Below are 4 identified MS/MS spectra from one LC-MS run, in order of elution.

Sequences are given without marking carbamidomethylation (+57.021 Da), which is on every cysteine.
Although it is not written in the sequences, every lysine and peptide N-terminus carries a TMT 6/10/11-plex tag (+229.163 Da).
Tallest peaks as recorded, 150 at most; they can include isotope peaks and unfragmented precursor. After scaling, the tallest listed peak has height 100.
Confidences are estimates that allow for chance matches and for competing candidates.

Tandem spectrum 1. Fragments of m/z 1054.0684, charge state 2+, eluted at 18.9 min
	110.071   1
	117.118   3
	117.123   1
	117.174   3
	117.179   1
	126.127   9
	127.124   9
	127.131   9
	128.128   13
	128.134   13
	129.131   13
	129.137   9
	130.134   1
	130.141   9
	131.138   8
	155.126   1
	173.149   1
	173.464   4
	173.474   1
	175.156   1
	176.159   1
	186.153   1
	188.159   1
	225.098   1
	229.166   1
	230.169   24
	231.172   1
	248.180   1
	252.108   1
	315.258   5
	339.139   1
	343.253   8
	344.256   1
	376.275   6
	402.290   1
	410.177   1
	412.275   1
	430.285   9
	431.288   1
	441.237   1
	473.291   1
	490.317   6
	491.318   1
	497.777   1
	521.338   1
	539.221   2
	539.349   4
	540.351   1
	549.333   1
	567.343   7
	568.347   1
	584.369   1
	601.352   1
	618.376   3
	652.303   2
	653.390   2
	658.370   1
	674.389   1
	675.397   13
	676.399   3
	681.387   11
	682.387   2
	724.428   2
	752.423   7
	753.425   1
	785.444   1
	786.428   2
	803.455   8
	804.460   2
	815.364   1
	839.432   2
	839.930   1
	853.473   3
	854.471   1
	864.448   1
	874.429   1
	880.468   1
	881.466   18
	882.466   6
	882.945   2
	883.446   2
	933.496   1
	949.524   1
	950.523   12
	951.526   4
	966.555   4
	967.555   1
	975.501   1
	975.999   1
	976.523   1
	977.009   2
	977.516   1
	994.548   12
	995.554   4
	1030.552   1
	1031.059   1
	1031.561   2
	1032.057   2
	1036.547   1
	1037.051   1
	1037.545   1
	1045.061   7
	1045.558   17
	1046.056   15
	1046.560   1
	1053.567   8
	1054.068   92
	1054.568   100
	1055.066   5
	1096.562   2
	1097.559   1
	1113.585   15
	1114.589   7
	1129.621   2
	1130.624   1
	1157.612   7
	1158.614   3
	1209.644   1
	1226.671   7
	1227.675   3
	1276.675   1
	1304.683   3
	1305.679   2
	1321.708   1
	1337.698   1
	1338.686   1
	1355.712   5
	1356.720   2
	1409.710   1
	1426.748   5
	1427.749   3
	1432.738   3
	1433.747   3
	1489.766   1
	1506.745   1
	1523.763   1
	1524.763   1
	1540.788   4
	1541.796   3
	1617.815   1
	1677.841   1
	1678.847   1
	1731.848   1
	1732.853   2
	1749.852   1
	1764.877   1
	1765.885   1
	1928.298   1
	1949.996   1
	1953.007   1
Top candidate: LSHNAEIYFQGQNK - 0.99
Annotation: 110.071 immonium H | 126.127 tag reporter | 127.124 tag reporter | 127.131 tag reporter | 128.128 tag reporter | 128.134 tag reporter | 129.131 tag reporter | 129.137 tag reporter | 130.134 tag reporter | 130.141 tag reporter | 131.138 tag reporter | 225.098 SH internal | 230.169 whole tag | 231.172 whole tag M+1 | 252.108 HN internal | 315.258 a1 | 339.139 SHN internal | 343.253 b1 | 344.256 b1 M+1 | 376.275 y1 | 402.290 a2 | 410.177 SHNA internal | 412.275 b2-18 | 430.285 b2 | 431.288 b2 M+1 | 473.291 y2-17 | 490.317 y2 | 491.318 y2 M+1 | 497.777 b7(2+) | 539.349 a3 | 540.351 a3 M+1 | 549.333 b3-18 | 567.343 b3 | 568.347 b3 M+1 | 601.352 y3-17 | 618.376 y3 | 653.390 a4 | 658.370 y4-17 | 675.397 y4 | 676.399 y4 M+1 | 681.387 b4 | 682.387 b4 M+1 | 724.428 a5 | 752.423 b5 | 753.425 b5 M+1 | 786.428 y5-17 | 803.455 y5 | 804.460 y5 M+1 | 839.432 y12(2+) | 839.930 y12(2+) M+1 | 853.473 a6 | 854.471 a6 M+1 | 874.429 y13-17(2+) | 881.466 b6 | 882.466 b6 M+1 | 882.945 y13(2+) | 883.446 y13(2+) M+1 | 933.496 y6-17 | 950.523 y6 | 951.526 y6 M+1 | 966.555 a7 | 967.555 a7 M+1 | 994.548 b7 | 995.554 b7 M+1 | 1045.061 prec-18(2+) | 1045.558 prec-17(2+) | 1046.056 prec-17(2+) M+1 | 1046.560 prec-17(2+) M+2 | 1054.068 prec(2+) | 1054.568 prec(2+) M+1 | 1055.066 prec(2+) M+2 | 1096.562 y7-17 | 1097.559 y7-17 M+1 | 1113.585 y7 | 1114.589 y7 M+1 | 1129.621 a8 | 1130.624 a8 M+1 | 1157.612 b8 | 1158.614 b8 M+1 | 1209.644 y8-17 | 1226.671 y8 | 1227.675 y8 M+1 | 1304.683 b9 | 1305.679 b9 M+1 | 1337.698 y9-18 | 1338.686 y9-17 | 1355.712 y9 | 1356.720 y9 M+1 | 1409.710 y10-17 | 1426.748 y10 | 1427.749 y10 M+1 | 1432.738 b10 | 1433.747 b10 M+1 | 1489.766 b11 | 1523.763 y11-17 | 1524.763 y11-17 M+1 | 1540.788 y11 | 1541.796 y11 M+1 | 1617.815 b12 | 1677.841 y12 | 1678.847 y12 M+1 | 1731.848 b13 | 1732.853 b13 M+1 | 1764.877 y13 | 1765.885 y13 M+1

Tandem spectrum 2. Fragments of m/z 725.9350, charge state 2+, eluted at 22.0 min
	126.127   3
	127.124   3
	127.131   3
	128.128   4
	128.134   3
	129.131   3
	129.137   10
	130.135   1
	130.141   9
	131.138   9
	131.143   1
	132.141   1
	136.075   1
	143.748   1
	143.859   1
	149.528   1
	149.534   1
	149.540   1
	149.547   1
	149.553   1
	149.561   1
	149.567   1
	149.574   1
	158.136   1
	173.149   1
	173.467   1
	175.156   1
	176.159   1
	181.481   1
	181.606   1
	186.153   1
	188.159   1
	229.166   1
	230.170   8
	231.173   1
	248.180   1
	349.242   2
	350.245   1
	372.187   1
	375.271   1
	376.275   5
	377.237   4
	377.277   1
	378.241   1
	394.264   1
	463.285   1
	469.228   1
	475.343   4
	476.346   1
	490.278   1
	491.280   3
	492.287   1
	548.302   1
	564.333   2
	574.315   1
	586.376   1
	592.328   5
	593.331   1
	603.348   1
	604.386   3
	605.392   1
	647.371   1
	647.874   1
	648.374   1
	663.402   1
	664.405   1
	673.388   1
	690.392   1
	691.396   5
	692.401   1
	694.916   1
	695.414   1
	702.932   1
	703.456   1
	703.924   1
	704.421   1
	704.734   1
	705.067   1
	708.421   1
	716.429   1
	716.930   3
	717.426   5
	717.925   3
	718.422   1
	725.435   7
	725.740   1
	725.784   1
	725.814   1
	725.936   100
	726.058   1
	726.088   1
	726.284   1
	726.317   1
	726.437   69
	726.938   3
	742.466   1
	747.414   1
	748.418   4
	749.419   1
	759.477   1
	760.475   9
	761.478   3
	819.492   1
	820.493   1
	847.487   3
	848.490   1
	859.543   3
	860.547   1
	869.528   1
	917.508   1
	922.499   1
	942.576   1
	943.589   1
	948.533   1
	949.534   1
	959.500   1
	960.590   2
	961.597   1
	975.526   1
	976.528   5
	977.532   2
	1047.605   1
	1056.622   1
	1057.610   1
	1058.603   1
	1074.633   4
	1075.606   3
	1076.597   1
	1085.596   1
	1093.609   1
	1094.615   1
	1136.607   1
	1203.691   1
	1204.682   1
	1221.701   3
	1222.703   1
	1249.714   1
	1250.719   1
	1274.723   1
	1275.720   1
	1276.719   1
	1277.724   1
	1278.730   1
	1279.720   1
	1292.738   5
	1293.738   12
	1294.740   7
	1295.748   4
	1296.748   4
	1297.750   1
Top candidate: FNTVGVEVK - 0.99
Annotation: 126.127 tag reporter | 127.124 tag reporter | 127.131 tag reporter | 128.128 tag reporter | 128.134 tag reporter | 129.131 tag reporter | 129.137 tag reporter | 130.135 tag reporter | 130.141 tag reporter | 131.138 tag reporter | 131.143 tag reporter | 132.141 tag reporter M+1 | 230.170 whole tag | 231.173 whole tag M+1 | 349.242 a1 | 350.245 a1 M+1 | 372.187 NTVG internal | 376.275 y1 | 377.237 b1 | 377.277 y1 M+1 | 378.241 b1 M+1 | 463.285 a2 | 475.343 y2 | 476.346 y2 M+1 | 491.280 b2 | 492.287 b2 M+1 | 564.333 a3 | 574.315 b3-18 | 586.376 y3-18 | 592.328 b3 | 593.331 b3 M+1 | 604.386 y3 | 605.392 y3 M+1 | 663.402 a4 | 664.405 a4 M+1 | 673.388 b4-18 | 691.396 b4 | 692.401 b4 M+1 | 703.456 y4 | 716.930 prec-18(2+) | 717.426 prec-17(2+) | 717.925 prec-17(2+) M+1 | 718.422 prec-17(2+) M+2 | 725.936 prec(2+) | 742.466 y5-18 | 748.418 b5 | 749.419 b5 M+1 | 760.475 y5 | 761.478 y5 M+1 | 819.492 a6 | 820.493 a6 M+1 | 847.487 b6 | 848.490 b6 M+1 | 859.543 y6 | 860.547 y6 M+1 | 942.576 y7-18 | 948.533 a7 | 949.534 a7 M+1 | 959.500 b7-17 | 960.590 y7 | 961.597 y7 M+1 | 976.528 b7 | 977.532 b7 M+1 | 1047.605 a8 | 1056.622 y8-18 | 1057.610 y8-17 | 1074.633 y8 | 1075.606 b8

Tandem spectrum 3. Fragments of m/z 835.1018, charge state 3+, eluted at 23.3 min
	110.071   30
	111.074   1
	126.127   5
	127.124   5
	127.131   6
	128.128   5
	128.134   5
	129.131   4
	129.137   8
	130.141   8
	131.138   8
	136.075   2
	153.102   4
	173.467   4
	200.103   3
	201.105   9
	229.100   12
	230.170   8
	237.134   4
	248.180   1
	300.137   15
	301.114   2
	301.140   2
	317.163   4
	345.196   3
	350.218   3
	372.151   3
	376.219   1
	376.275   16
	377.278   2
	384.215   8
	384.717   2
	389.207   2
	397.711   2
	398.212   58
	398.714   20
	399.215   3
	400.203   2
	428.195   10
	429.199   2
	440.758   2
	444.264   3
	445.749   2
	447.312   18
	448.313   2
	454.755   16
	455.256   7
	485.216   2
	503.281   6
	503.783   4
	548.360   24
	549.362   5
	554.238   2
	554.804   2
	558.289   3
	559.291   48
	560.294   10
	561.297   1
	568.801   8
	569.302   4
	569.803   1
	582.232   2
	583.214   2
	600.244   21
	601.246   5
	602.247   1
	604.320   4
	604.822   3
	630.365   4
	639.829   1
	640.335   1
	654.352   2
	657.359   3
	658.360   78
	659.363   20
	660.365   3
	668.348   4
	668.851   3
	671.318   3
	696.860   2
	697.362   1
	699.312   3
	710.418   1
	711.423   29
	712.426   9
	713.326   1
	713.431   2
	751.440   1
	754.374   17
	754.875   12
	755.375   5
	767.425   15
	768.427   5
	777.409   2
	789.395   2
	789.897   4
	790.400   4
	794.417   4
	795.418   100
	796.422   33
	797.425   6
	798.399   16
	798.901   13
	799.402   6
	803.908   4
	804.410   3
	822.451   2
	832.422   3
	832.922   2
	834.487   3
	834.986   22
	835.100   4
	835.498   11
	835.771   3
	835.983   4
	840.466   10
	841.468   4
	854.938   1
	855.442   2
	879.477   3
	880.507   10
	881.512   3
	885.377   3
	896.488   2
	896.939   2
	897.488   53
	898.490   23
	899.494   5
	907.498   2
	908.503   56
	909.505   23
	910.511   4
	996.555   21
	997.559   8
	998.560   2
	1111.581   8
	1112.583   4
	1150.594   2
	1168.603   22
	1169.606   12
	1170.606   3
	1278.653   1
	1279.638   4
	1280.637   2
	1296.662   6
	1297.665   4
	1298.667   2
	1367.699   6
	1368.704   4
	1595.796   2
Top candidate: DVDVHIPMAQGDVGEYTAK - 0.99
Annotation: 110.071 immonium H | 111.074 immonium H M+1 | 126.127 tag reporter | 127.124 tag reporter | 127.131 tag reporter | 128.128 tag reporter | 128.134 tag reporter | 129.131 tag reporter | 129.137 tag reporter | 130.141 tag reporter | 131.138 tag reporter | 136.075 immonium Y | 200.103 AQ internal | 201.105 PM-28 internal | 229.100 PM internal | 230.170 whole tag | 237.134 VH internal | 300.137 PMA internal | 301.114 QGD internal | 301.140 PMA internal M+1 | 345.196 b1 | 350.218 VHI internal | 372.151 AQGD internal | 376.275 y1 | 377.278 y1 M+1 | 389.207 b5-18(2+) | 398.212 b5(2+) | 398.714 b5(2+) M+1 | 399.215 b5(2+) M+2 | 428.195 PMAQ internal | 429.199 PMAQ internal M+1 | 444.264 b2 | 445.749 b6-18(2+) | 447.312 y2 | 448.313 y2 M+1 | 454.755 b6(2+) | 455.256 b6(2+) M+1 | 485.216 PMAQG internal | 503.281 b7(2+) | 503.783 b7(2+) M+1 | 548.360 y3 | 549.362 y3 M+1 | 559.291 b3 | 560.294 b3 M+1 | 561.297 b3 M+2 | 568.801 b8(2+) | 569.302 b8(2+) M+1 | 569.803 b8(2+) M+2 | 600.244 PMAQGD internal | 601.246 PMAQGD internal M+1 | 602.247 PMAQGD internal M+2 | 604.320 b9(2+) | 604.822 b9(2+) M+1 | 630.365 a4 | 639.829 y10-18(2+) | 640.335 y10-18(2+) M+1 | 658.360 b4 | 659.363 b4 M+1 | 660.365 b4 M+2 | 668.348 b10(2+) | 668.851 b10(2+) M+1 | 696.860 b11(2+) | 697.362 b11(2+) M+1 | 711.423 y4 | 712.426 y4 M+1 | 713.431 y4 M+2 | 754.374 b12(2+) | 754.875 b12(2+) M+1 | 755.375 b12(2+) M+2 | 767.425 a5 | 768.427 a5 M+1 | 777.409 b5-18 | 789.395 y13-18(2+) | 795.418 b5 | 796.422 b5 M+1 | 797.425 b5 M+2 | 798.399 y13(2+) | 798.901 y13(2+) M+1 | 799.402 y13(2+) M+2 | 803.908 b13(2+) | 804.410 b13(2+) M+1 | 822.451 y5-18 | 832.422 b14(2+) | 832.922 b14(2+) M+1 | 835.100 prec(3+) | 840.466 y5 | 841.468 y5 M+1 | 854.938 y14(2+) | 855.442 y14(2+) M+1 | 879.477 y6-18 | 880.507 a6 | 881.512 a6 M+1 | 896.939 b15(2+) | 897.488 y6 | 898.490 y6 M+1 | 899.494 y6 M+2 | 908.503 b6 | 909.505 b6 M+1 | 910.511 b6 M+2 | 996.555 y7 | 997.559 y7 M+1 | 998.560 y7 M+2 | 1111.581 y8 | 1112.583 y8 M+1 | 1150.594 y9-18 | 1168.603 y9 | 1169.606 y9 M+1 | 1170.606 y9 M+2 | 1278.653 y10-18 | 1279.638 y10-17 | 1280.637 y10-17 M+1 | 1296.662 y10 | 1297.665 y10 M+1 | 1298.667 y10 M+2 | 1367.699 y11 | 1368.704 y11 M+1 | 1595.796 y13

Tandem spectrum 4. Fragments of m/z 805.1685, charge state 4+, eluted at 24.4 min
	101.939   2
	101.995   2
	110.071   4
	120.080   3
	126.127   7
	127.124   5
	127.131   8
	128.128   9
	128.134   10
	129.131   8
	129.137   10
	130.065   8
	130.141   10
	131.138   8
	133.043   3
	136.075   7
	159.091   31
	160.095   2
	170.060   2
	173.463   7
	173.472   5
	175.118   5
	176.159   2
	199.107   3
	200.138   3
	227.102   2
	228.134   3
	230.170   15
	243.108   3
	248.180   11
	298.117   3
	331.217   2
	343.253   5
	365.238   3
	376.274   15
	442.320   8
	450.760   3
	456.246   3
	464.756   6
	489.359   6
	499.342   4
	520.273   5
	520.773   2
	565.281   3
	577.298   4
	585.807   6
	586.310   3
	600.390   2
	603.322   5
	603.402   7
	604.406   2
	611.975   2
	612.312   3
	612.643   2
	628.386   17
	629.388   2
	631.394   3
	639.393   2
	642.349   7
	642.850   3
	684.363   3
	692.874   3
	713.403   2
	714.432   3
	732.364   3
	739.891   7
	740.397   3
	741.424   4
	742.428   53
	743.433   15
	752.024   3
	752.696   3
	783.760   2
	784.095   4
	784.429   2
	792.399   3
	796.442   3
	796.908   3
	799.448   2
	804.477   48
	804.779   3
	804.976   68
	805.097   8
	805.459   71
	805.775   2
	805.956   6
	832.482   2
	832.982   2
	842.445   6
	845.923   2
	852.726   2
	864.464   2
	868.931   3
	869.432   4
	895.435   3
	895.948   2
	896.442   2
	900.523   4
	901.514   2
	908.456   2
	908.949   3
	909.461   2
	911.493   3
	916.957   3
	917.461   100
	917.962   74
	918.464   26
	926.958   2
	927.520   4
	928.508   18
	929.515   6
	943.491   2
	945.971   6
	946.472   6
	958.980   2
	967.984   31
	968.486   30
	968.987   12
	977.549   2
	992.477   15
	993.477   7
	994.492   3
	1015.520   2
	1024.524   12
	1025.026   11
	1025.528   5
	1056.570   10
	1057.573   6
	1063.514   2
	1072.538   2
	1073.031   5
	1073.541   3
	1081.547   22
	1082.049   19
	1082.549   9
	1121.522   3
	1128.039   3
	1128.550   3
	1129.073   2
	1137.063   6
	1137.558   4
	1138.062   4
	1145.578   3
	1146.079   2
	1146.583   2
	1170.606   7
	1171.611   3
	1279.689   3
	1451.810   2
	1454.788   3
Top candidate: LVGENWQNLTPEEKEPYETQAQR - 0.99
Annotation: 126.127 tag reporter | 127.124 tag reporter | 127.131 tag reporter | 128.128 tag reporter | 128.134 tag reporter | 129.131 tag reporter | 129.137 tag reporter | 130.141 tag reporter | 131.138 tag reporter | 136.075 immonium Y | 159.091 immonium W | 160.095 immonium W M+1 | 175.118 y1 | 199.107 TP internal | 200.138 NL-28 internal | 227.102 PE internal | 228.134 NL internal | 230.170 whole tag | 243.108 QN internal | 343.253 b1 | 442.320 b2 | 499.342 b3 | 600.390 a4 | 603.322 y5 | 611.975 y13(3+) | 612.312 y13(3+) M+1 | 612.643 y13(3+) M+2 | 628.386 b4 | 629.388 b4 M+1 | 713.403 PEEK internal | 714.432 a5 | 732.364 y6 | 739.891 y10(2+) | 740.397 y10(2+) M+1 | 742.428 b5 | 743.433 b5 M+1 | 842.445 PEEKE internal | 868.931 y12(2+) | 869.432 y12(2+) M+1 | 908.456 y13-18(2+) | 917.461 y13(2+) | 917.962 y13(2+) M+1 | 918.464 y13(2+) M+2 | 928.508 b6 | 929.515 b6 M+1 | 958.980 y14-18(2+) | 967.984 y14(2+) | 968.486 y14(2+) M+1 | 968.987 y14(2+) M+2 | 992.477 y8 | 993.477 y8 M+1 | 1015.520 y15-18(2+) | 1024.524 y15(2+) | 1025.026 y15(2+) M+1 | 1025.528 y15(2+) M+2 | 1056.570 b7 | 1057.573 b7 M+1 | 1072.538 y16-18(2+) | 1073.031 y16-17(2+) | 1073.541 y16-17(2+) M+1 | 1081.547 y16(2+) | 1082.049 y16(2+) M+1 | 1082.549 y16(2+) M+2 | 1121.522 y9 | 1137.063 y17-17(2+) | 1137.558 y17-17(2+) M+1 | 1138.062 y17-17(2+) M+2 | 1145.578 y17(2+) | 1146.079 y17(2+) M+1 | 1146.583 y17(2+) M+2 | 1170.606 b8 | 1171.611 b8 M+1

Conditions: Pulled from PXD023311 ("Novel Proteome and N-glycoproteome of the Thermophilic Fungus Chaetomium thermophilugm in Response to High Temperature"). This sample is of Thermochaetoides thermophila origin. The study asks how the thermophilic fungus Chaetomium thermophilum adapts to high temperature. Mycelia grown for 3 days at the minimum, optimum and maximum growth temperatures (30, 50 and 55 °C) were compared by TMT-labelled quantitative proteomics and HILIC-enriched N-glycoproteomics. Conditions of this sample: strain: CGMCC 3.17990; material: mycelium; medium: CCM medium; time: 3 days growth; temperature: 30, 50 and 55 °C mixed in one TMT set; fraction: 11. Enzyme used for proteolysis: trypsin. Instrument and fragmentation method: Q Exactive Plus, HCD.